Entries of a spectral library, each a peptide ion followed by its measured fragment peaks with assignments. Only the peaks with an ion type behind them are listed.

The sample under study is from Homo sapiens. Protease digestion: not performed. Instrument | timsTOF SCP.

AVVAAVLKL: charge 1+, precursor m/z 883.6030
(242.149,102) <VAA internal>
(260.201,32) <y2>
(270.184,132) <b3>
(284.201,55) <AVL internal>
(341.222,546) <b4>
(355.233,126) <AAVL internal>
(373.289,187) <y3>
(384.263,249) <a5>
(412.255,999) <b5>
(472.349,35) <y4>
(483.334,101) <a6>
(511.325,617) <b6>
(543.380,64) <y5>
(614.422,44) <y6>
(624.406,96) <b7>
(713.484,34) <y7>
(865.584,54) <parent-H2O>
P(correct): 99%